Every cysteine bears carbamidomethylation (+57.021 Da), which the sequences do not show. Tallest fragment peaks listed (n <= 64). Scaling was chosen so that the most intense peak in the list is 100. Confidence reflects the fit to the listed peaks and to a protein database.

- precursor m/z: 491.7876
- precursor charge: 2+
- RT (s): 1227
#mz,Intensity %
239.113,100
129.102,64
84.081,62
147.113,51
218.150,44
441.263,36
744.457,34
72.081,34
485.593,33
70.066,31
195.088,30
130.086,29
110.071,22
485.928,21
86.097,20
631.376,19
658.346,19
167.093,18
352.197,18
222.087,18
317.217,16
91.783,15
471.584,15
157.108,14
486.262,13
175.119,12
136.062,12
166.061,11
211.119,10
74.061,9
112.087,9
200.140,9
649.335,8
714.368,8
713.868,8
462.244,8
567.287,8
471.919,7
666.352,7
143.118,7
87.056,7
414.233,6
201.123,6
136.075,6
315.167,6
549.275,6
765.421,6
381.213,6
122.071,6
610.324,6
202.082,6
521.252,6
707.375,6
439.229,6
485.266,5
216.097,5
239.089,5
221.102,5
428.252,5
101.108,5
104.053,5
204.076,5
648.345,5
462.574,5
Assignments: y(1) 147.113, y(2) 218.150, y(3) 317.217, y(6) 631.376, y(7) 744.457, y(8)++ 441.263, b(2) 239.113, b(3) 352.197, b(5) 567.287, b(6) 666.352, b(7) 765.421, y(1)-H2O 129.102, y(1)-NH3 130.086, y(2)-H2O 200.140, y(2)-NH3 201.123, b(2)-H2O 221.102, b(5)-H2O 549.275, b(6)-H2O 648.345, b(6)-NH3 649.335, a(1) 74.061, a(2) 211.119, int(NT) 216.097, int(NTV) 315.167, int(NTVV) 414.233, int(INTV) 428.252, immonium V 72.081, immonium K-NH3 84.081, immonium L/I 86.097, immonium N 87.056, immonium K 101.108, immonium H 110.071
Top candidate: THINTVVAK (99%)
Modified residues: none
Cleavages seen: 7 of 8
Measured neutral mass: 981.561 Da
Order not fixed by the main ion series: N4-T5

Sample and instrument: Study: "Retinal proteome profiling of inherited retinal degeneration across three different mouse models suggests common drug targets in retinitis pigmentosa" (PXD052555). Source species: Mus musculus. Recorded for this sample: material: retina; genotype: Pde6b rd10 homozygous; health: retinitis pigmentosa model; time: postnatal day 38; setting: dark rearing to postnatal day 28, then cyclic light rearing for 9 days; sex: female. The proteins were cleaved with trypsin. The measurements used Q Exactive as the mass spectrometer and HCD for fragmentation.